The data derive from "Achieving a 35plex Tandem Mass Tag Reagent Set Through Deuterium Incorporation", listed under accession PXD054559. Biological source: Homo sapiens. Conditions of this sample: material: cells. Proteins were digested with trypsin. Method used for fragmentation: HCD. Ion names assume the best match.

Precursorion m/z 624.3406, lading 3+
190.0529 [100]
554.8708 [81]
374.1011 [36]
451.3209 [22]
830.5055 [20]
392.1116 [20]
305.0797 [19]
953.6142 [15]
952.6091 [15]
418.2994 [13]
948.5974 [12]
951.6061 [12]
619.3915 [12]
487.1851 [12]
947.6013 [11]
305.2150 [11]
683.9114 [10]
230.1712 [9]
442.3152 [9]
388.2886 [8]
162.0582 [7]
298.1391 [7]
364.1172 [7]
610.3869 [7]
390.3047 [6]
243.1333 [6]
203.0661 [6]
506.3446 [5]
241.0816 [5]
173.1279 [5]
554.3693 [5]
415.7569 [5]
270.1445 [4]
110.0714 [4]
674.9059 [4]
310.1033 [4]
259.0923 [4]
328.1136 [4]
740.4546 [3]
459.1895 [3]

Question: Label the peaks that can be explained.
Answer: 451.3209 y(1) +K(tmtpro) | 442.3152 y(2)^2+ +K(tmtpro) | 506.3446 y(3)^2+ +Q | 554.8708 y(4)^2+ +P | 619.3915 y(5)^2+ +E | 683.9114 y(6)^2+ +E | 740.4546 y(7)^2+ +L | 190.0529 b(1) +(ac)-M(ox) | 305.0797 b(2) +D | 392.1116 b(3) +S | 610.3869 y(5)-H2O^2+ | 674.9059 y(6)-H2O^2+ | 241.0816 b(2)-CH4SO | 328.1136 b(3)-CH4SO | 374.1011 b(3)-H2O | 487.1851 b(4)-H2O | 162.0582 a(1) | 364.1172 a(3) | 203.0661 int(DS) | 243.1333 int(LE) | 259.0923 int(EE) | 305.2150 intact tag

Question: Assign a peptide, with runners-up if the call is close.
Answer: (ac)-M(ox)DSLEEPQK(tmtpro)K(tmtpro)
Confidence: 99%

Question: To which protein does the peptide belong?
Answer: Activating transcription factor 7-interacting protein 1 (ATF7IP, Q6VMQ6), residues 1 to 10.